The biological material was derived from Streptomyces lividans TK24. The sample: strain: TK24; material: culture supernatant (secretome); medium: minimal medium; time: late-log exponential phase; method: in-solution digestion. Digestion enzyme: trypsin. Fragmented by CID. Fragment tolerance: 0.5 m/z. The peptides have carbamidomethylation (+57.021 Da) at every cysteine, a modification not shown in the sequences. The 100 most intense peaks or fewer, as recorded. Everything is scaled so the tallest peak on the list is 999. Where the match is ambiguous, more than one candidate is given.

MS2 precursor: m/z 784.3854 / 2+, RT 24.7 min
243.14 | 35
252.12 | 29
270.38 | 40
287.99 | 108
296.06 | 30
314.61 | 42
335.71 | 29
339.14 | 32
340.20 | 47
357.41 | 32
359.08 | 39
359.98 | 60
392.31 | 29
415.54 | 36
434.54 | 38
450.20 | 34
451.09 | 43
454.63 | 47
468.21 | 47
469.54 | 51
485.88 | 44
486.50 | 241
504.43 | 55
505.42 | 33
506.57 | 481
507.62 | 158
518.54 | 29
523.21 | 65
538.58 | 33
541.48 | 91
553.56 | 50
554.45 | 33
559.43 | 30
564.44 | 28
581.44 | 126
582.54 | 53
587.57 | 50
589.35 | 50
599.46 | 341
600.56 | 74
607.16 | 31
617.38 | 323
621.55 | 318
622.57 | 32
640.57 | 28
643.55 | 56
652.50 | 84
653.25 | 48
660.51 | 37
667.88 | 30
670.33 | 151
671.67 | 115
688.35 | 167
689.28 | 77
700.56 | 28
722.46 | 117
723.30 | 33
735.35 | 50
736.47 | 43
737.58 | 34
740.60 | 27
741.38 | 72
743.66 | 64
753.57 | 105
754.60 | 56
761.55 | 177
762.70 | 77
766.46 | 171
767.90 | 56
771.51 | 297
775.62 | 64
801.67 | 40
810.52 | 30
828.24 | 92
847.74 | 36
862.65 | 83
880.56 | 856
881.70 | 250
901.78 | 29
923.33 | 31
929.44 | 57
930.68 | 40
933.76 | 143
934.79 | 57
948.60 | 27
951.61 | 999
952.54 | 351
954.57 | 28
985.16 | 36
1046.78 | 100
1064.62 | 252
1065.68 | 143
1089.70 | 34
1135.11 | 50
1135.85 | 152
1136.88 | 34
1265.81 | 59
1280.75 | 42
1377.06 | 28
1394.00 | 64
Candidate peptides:
  ESSEALATGTDFALR - confident
Chemical formula: C66H106N18O26
Monoisotopic mass: 1566.7526 Da
Error: +2.3 ppm
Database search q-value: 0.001
From protein: Secreted protein (SLIV_05455, A0ABN4DNC0)
Neutral mass: 1566.756 Da
Peak labels:
y2-H2O	270.38
b5-H2O	486.50
b5	504.43
y4	506.57
y4 13C	507.62
a6	589.35
b6-H2O	599.46
b6-H2O 13C	600.56
b6	617.38
y5	621.55
y5 13C	622.57
b7-H2O	670.33
b7	688.35
b7 13C	689.28
y6	722.46
y6 13C	723.30
y7-H2O or a8	761.55
b8-H2O	771.51
y8-H2O	862.65
y8	880.56
y8 13C	881.70
b10-H2O	929.44
y9	951.61
y9 13C	952.54
y10-H2O	1046.78
y10	1064.62
y10 13C	1065.68
y11	1135.85
y11 13C	1136.88
b13	1280.75